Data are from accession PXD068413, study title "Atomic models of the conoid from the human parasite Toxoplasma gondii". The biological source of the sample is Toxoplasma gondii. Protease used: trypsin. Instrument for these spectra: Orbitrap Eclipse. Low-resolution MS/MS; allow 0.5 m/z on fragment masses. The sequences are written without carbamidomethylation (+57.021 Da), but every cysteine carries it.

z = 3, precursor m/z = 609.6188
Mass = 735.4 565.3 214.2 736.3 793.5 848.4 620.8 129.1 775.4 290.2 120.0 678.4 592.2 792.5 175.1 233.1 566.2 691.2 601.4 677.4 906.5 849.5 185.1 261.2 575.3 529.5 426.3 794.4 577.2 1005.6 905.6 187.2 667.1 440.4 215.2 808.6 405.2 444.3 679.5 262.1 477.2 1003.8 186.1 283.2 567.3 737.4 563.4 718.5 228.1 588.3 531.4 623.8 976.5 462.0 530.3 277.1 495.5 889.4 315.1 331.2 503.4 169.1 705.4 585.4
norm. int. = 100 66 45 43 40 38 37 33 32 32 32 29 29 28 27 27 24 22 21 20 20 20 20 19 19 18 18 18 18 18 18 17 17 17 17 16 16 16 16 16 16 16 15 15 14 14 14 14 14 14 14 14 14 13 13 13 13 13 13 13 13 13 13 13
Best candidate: LFNSLM[Oxidation]EQLGLCDDR
Confidence: 99%
Modified residues: oxidation on M6
Precursor error: +0.4 ppm
Explained intensity: 40%
Bond coverage: 9 of 14
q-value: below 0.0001
Protein match: Uncharacterized protein (TGME49_266630, A0A125YLZ6)
Location: 396-410
Species: Toxoplasma gondii
Precursor neutral mass: 1825.835 Da
Peaks accounted for: {"y6": 735.4, "y4": 565.3, "y6 iso1": 736.3, "y7": 848.4, "y2": 290.2, "F immonium": 120.0, "y5": 678.4, "y1": 175.1, "y4 iso1": 566.2, "y7 iso1": 849.5, "b2": 261.2, "b5 or b10 2+": 575.3, "b7 2+": 426.3, "y3": 405.2, "b4-H2O": 444.3, "y5 iso1": 679.5, "y4 2+": 283.2, "y8": 976.5, "b6-NH3": 705.4}